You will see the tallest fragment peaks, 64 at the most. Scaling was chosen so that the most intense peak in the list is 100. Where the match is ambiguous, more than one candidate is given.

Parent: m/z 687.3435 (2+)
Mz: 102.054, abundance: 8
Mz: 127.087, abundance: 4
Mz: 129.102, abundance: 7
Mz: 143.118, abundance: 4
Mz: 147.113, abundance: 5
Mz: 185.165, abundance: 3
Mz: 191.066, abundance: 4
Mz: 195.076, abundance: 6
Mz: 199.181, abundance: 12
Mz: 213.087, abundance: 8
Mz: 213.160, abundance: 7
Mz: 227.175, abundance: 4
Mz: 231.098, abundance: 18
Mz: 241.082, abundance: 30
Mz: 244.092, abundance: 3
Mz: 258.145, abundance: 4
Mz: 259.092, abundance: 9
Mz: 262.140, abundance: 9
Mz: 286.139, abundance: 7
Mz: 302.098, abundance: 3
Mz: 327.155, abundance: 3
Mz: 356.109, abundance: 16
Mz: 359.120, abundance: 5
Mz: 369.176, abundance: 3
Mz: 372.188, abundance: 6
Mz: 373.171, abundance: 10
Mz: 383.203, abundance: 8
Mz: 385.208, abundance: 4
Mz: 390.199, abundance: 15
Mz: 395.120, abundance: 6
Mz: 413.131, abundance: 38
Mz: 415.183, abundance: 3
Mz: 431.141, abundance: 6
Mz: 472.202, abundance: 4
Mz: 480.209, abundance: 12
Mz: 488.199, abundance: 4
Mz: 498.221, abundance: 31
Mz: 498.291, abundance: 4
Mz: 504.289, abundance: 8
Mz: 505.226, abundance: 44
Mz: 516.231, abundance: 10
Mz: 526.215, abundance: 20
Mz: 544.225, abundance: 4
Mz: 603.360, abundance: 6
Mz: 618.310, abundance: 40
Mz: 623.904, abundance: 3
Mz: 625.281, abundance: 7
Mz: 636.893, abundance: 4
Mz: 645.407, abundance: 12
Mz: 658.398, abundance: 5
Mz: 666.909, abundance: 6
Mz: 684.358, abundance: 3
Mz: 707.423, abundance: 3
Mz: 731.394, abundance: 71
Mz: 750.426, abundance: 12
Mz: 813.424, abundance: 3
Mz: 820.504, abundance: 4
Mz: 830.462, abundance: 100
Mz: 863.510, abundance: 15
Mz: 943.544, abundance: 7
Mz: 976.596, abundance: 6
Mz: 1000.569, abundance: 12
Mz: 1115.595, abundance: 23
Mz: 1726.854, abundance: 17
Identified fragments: y7 830.462, y6 731.394, y4 505.226, y5 618.310, b4-H2O 413.131, b2-H2O 241.082, y10 1115.595, b5-H2O 526.215, a2 231.098, b3-H2O 356.109, y3 390.199, y9 1000.569, int. LI-CO 199.181, a5 516.231, y3-NH3 373.171, b2 259.092, y2 262.140, a1 102.054, b6-H2O 625.281, y1-H2O 129.102, y8 943.544, int. DGI 286.139, int. IV 213.160, y3-H2O 372.188, b4 431.141, y1 147.113, int. DQD 359.120, int. LI 227.175, b5 544.225, int. DGIV 385.208, y4-NH3 488.199, int. IDQD 472.202, int. EDGI 415.183, int. DQ 244.092, int. IV-CO 185.165, int. EDG 302.098
Peptide candidates:
* EEDGIVLIDQDK	0.99
Molecular formula: C58H96N14O24
Calculated monoisotopic mass: 1372.6722 Da
Precursor mass error: +0.2 ppm
Matched intensity: 74%
Backbone bonds with an ion: 10 of 11
Measured neutral mass: 1372.672 Da
Residues the ladder does not order: none

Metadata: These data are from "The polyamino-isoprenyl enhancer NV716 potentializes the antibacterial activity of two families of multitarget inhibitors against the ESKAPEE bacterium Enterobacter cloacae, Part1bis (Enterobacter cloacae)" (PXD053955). The biological source of the sample is Enterobacter cloacae. Experimental condition: strain: ATCC 23355; material: cell lysate; extract: streptavidin enrichment of click-labelled proteins. Digestion protease: trypsin. Spectra from Q Exactive Plus. Peaks come from MaxQuant's processed lists, in which most multiply charged fragments are given as 1+.